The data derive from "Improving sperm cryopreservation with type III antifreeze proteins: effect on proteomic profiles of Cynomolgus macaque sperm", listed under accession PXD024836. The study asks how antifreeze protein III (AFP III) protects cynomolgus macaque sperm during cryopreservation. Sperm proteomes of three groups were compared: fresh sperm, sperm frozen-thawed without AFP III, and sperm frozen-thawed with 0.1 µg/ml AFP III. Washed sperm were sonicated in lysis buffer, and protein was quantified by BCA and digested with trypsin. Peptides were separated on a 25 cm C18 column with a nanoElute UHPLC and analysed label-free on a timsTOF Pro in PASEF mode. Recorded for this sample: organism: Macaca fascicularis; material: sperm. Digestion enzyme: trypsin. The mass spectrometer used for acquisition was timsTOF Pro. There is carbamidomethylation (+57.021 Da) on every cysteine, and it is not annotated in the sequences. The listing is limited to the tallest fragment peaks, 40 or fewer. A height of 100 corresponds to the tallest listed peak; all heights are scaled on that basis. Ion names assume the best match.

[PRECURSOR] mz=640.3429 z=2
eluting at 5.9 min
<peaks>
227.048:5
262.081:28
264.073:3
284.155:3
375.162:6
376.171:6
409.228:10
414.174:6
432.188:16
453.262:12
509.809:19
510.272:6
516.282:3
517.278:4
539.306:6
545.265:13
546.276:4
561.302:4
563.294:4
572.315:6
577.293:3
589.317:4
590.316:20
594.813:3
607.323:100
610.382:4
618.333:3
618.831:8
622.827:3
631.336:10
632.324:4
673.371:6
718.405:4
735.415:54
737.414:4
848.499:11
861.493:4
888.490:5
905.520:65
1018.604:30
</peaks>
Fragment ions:
ion	m/z
y3	409.228
y4	510.272
y5	607.323
y6	735.415
y7	848.499
y8	905.520
y8^2	453.262
y9	1018.604
y9^2	509.809
b2	262.081
b3	375.162
b4	432.188
b5	545.265
b6	673.371
y5-H2O	589.317
y6-NH3	718.405
y8-NH3	888.490
b4-H2O	414.174
a5	517.278
p-H2O^2	631.336
Suggested sequence: TCIGLKPTPHR
Chance of being right: 99%
PTMs: only the fixed ones; Chemical formula: C55H94N18O15S; Calculated monoisotopic mass: 1278.6867 Da; Precursor error: -12.0 ppm; Explained intensity: 80%; Backbone bonds with an ion: 7 of 10; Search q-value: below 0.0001; Observed mass: 1278.671 Da; Stretches of unproven order: T1-C2, P9-R11